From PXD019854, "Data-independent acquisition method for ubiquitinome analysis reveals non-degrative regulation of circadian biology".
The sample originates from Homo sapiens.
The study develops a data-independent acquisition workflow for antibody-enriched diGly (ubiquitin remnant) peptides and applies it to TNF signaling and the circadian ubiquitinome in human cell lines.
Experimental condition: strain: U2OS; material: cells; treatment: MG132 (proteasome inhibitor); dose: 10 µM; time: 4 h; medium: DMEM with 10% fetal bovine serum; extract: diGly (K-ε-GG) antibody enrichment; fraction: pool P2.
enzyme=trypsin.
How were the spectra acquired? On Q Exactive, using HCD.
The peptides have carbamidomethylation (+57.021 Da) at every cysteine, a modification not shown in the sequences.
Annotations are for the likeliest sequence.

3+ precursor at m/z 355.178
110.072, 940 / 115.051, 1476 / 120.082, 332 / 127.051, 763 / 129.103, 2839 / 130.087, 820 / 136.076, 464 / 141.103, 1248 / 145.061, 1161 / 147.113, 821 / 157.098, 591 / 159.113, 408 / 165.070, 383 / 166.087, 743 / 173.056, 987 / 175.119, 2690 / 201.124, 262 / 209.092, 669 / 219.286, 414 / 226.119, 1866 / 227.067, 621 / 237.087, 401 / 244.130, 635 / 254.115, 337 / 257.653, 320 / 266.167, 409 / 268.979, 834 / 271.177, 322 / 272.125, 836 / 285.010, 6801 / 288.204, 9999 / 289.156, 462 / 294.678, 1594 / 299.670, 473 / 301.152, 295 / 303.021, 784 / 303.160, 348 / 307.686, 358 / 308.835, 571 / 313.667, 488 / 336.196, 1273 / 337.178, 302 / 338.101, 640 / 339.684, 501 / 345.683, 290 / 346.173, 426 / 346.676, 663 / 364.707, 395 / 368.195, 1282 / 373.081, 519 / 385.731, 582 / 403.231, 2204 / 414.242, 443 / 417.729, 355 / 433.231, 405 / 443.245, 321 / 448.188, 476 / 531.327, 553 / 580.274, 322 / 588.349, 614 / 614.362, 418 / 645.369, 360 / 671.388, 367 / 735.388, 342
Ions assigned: 175.119 = y1 +R; 288.204 = y2 +I; 403.231 = y3 +D; 645.369 = y4 +K[+114.0429]; 173.056 = b2 +DG; 272.125 = b3 +V; 271.177 = y2-NH3; 254.115 = b3-H2O; 145.061 = a2; 244.130 = a3
Rank 1: DGVM[+15.9949]K[+114.0429]DIR, probability 99%
Modifications: oxidation on M4 and a diglycine remnant of ubiquitin on K5
Formula: C42H74N14O16S
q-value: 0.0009
From protein: BRISC complex subunit Abraxas 2 (ABRAXAS2, Q15018)
Protein's organism: Homo sapiens
Measured neutral mass: 1062.512 Da
Order taken from the database: D1-G2